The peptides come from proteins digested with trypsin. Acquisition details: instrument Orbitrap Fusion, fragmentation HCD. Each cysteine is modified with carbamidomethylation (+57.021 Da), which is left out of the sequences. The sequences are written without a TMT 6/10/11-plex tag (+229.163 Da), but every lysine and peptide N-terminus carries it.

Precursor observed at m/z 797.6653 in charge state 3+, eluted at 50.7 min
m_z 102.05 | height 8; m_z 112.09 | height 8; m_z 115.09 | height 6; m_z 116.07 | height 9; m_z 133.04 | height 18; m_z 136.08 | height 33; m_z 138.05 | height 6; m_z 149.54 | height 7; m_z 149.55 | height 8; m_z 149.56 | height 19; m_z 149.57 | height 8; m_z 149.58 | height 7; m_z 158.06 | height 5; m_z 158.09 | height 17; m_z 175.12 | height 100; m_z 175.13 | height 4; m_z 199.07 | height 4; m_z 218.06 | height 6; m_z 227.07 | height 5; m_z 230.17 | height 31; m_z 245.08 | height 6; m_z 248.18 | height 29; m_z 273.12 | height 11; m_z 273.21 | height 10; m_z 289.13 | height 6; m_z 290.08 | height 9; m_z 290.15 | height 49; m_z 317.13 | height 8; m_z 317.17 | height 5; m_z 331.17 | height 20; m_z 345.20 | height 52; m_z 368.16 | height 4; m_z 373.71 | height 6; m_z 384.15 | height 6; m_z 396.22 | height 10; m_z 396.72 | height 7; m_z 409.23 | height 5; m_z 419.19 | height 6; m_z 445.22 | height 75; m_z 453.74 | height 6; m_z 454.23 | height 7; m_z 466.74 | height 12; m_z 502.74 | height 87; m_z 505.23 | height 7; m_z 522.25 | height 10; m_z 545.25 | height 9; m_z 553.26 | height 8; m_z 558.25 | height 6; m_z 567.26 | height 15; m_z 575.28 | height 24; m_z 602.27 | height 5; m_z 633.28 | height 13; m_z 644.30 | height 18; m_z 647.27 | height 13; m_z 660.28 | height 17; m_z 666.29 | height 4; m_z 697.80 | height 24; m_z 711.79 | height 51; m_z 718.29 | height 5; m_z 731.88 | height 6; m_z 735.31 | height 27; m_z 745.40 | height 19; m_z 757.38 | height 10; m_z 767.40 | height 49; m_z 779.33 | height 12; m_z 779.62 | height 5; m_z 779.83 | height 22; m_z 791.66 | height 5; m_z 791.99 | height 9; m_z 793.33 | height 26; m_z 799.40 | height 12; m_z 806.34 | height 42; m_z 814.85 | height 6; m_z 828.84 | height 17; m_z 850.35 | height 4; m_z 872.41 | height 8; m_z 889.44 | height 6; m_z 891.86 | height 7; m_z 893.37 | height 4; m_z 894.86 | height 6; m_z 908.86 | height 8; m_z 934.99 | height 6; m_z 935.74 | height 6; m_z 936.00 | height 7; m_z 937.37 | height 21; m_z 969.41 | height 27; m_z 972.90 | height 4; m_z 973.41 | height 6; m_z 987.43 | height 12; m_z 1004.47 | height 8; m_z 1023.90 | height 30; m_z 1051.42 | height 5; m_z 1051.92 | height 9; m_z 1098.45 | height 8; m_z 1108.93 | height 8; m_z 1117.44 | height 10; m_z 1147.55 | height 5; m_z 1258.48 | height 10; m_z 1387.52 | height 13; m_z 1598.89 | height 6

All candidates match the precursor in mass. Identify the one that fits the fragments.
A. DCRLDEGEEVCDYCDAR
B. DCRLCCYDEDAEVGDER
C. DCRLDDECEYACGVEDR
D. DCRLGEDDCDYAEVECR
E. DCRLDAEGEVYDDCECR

C
Counting the matched b and y ions gives 8 for A, 9 for B, 28 for C, 7 for D and 8 for E.

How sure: 0.99
Labelled peaks:
175.12  y1
502.74  b6++
445.22  b5++
345.20  b1
711.79  b9++
290.15  y2
806.34  y7
136.08  imm Y
230.17  cleaved tag
1023.90  y16++
735.31  y6
969.41  y8
793.33  b10++
575.28  y5
937.37  b13++
331.17  b3++
133.04  imm C(cam)
644.30  b3-NH3
158.09  y1-NH3
828.84  b11++
567.26  b7++
647.27  b8++
1387.52  y11
273.12  y2-NH3
1258.48  y10
757.38  b4-NH3
290.08  int(EC)
1051.92  b15++ isotope
791.99  parent-NH3+++
545.25  int(CRLD)
872.41  b5-NH3
1108.93  b16++
102.05  imm E
1004.47  b6
908.86  b12++
1098.45  y9
112.09  imm R-NH3
317.13  int(CGV)
505.23  b2
218.06  int(CG)
245.08  int(DE)
419.19  y3
889.44  b5
558.25  y5-NH3
1051.42  b15++
227.07  int(DE-H2O)
791.66  parent-H2O+++
718.29  y6-NH3
368.16  y6++